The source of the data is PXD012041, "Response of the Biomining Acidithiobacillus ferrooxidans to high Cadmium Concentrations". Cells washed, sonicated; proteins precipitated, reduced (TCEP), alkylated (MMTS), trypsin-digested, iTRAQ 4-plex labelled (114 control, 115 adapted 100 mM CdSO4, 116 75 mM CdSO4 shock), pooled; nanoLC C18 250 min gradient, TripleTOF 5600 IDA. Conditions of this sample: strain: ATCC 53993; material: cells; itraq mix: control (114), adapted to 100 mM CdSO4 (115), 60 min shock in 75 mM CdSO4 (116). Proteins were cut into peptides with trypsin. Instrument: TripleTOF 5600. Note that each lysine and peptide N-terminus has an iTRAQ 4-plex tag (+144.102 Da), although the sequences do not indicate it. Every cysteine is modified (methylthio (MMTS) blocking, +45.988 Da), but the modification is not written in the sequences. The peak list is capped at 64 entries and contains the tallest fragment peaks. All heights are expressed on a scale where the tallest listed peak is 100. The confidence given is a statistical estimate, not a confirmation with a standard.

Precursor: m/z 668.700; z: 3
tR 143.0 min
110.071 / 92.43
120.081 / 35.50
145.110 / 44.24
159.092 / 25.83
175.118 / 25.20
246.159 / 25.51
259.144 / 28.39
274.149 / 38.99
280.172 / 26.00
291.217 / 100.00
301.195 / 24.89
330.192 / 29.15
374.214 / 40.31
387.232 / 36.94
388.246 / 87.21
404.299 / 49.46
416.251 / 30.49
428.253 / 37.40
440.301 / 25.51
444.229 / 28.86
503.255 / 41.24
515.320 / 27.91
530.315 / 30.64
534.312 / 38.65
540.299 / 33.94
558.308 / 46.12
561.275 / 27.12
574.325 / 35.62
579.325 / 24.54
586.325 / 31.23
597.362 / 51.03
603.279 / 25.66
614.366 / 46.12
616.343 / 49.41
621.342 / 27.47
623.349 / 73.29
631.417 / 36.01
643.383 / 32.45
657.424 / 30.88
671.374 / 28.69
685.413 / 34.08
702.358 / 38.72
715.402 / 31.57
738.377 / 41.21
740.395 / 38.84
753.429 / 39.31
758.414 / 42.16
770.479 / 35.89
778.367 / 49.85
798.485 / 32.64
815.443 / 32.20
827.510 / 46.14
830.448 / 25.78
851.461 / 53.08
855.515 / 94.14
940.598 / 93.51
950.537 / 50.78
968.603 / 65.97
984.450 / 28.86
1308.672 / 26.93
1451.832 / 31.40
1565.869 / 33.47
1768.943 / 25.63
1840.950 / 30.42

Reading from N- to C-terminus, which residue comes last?
K (lysine).

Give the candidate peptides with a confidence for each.
TAGPSLSPFNAWVQLK [0.99]

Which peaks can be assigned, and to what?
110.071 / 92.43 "n/a"
120.081 / 35.50 "Imm-F"
145.110 / 44.24 "intact tag"
159.092 / 25.83 "Imm-W"
175.118 / 25.20 "n/a"
246.159 / 25.51 "b1"
259.144 / 28.39 "n/a"
274.149 / 38.99 "n/a"
280.172 / 26.00 "n/a"
291.217 / 100.00 "y1"
301.195 / 24.89 "n/a"
330.192 / 29.15 "n/a"
374.214 / 40.31 "b3"
387.232 / 36.94 "n/a"
388.246 / 87.21 "n/a"
404.299 / 49.46 "y2"
416.251 / 30.49 "n/a"
428.253 / 37.40 "n/a"
440.301 / 25.51 "n/a"
444.229 / 28.86 "n/a"
503.255 / 41.24 "n/a"
515.320 / 27.91 "n/a"
530.315 / 30.64 "n/a"
534.312 / 38.65 "n/a"
540.299 / 33.94 "b5-H2O"
558.308 / 46.12 "b5"
561.275 / 27.12 "n/a"
574.325 / 35.62 "n/a"
579.325 / 24.54 "n/a"
586.325 / 31.23 "n/a"
597.362 / 51.03 "n/a"
603.279 / 25.66 "n/a"
614.366 / 46.12 "n/a"
616.343 / 49.41 "n/a"
621.342 / 27.47 "n/a"
623.349 / 73.29 "n/a"
631.417 / 36.01 "y4"
643.383 / 32.45 "n/a"
657.424 / 30.88 "n/a"
671.374 / 28.69 "b6"
685.413 / 34.08 "n/a"
702.358 / 38.72 "n/a"
715.402 / 31.57 "y11-NH3^2"
738.377 / 41.21 "n/a"
740.395 / 38.84 "b7-H2O"
753.429 / 39.31 "n/a"
758.414 / 42.16 "b7"
770.479 / 35.89 "n/a"
778.367 / 49.85 "n/a"
798.485 / 32.64 "n/a"
815.443 / 32.20 "n/a"
827.510 / 46.14 "n/a"
830.448 / 25.78 "n/a"
851.461 / 53.08 "n/a"
855.515 / 94.14 "n/a"
940.598 / 93.51 "n/a"
950.537 / 50.78 "n/a"
968.603 / 65.97 "n/a"
984.450 / 28.86 "n/a"
1308.672 / 26.93 "n/a"
1451.832 / 31.40 "n/a"
1565.869 / 33.47 "n/a"
1768.943 / 25.63 "n/a"
1840.950 / 30.42 "n/a"

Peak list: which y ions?
y1, y2 and y4.

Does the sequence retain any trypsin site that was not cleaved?
No.

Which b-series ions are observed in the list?
b1, b3, b5, b6 and b7.